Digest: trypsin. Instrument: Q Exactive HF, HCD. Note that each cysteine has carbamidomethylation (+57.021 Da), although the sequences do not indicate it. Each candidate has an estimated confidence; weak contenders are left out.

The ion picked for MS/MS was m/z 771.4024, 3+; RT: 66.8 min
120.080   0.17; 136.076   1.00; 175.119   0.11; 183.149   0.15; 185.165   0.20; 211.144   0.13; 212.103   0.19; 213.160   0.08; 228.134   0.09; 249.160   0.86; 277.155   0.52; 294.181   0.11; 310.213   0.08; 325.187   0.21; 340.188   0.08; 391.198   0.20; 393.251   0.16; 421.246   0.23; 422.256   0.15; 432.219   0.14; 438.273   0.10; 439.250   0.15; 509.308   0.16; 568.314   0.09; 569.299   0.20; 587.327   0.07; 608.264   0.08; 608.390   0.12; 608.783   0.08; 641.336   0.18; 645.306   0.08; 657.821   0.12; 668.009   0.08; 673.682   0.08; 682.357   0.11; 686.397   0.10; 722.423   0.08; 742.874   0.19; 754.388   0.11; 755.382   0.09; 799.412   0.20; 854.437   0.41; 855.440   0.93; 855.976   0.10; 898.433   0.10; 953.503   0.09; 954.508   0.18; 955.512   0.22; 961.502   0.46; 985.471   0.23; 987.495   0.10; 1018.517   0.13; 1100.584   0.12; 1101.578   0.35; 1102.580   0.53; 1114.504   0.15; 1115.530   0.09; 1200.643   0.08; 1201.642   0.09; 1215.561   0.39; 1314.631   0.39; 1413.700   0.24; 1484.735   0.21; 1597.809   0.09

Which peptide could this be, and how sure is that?
YLNPNLLAVVTESTDLHQER, probability 99%

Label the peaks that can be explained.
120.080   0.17 n/a; 136.076   1.00 imm(Y); 175.119   0.11 y_1; 183.149   0.15 n/a; 185.165   0.20 n/a; 211.144   0.13 n/a; 212.103   0.19 internal NP; 213.160   0.08 n/a; 228.134   0.09 internal LN; 249.160   0.86 a_2; 277.155   0.52 b_2; 294.181   0.11 n/a; 310.213   0.08 n/a; 325.187   0.21 internal LNP; 340.188   0.08 n/a; 391.198   0.20 b_3; 393.251   0.16 n/a; 421.246   0.23 n/a; 422.256   0.15 n/a; 432.219   0.14 y_3; 438.273   0.10 internal PNLL; 439.250   0.15 n/a; 509.308   0.16 internal PNLLA; 568.314   0.09 n/a; 569.299   0.20 n/a; 587.327   0.07 n/a; 608.264   0.08 n/a; 608.390   0.12 n/a; 608.783   0.08 n/a; 641.336   0.18 y_17^3; 645.306   0.08 n/a; 657.821   0.12 y_11^2; 668.009   0.08 n/a; 673.682   0.08 n/a; 682.357   0.11 y_5; 686.397   0.10 n/a; 722.423   0.08 n/a; 742.874   0.19 y_13^2; 754.388   0.11 n/a; 755.382   0.09 n/a; 799.412   0.20 y_14^2; 854.437   0.41 n/a; 855.440   0.93 n/a; 855.976   0.10 n/a; 898.433   0.10 y_7; 953.503   0.09 n/a; 954.508   0.18 n/a; 955.512   0.22 n/a; 961.502   0.46 y_17^2; 985.471   0.23 y_8; 987.495   0.10 n/a; 1018.517   0.13 y_18^2; 1100.584   0.12 n/a; 1101.578   0.35 n/a; 1102.580   0.53 n/a; 1114.504   0.15 y_9; 1115.530   0.09 n/a; 1200.643   0.08 n/a; 1201.642   0.09 n/a; 1215.561   0.39 y_10; 1314.631   0.39 y_11; 1413.700   0.24 y_12; 1484.735   0.21 y_13; 1597.809   0.09 y_14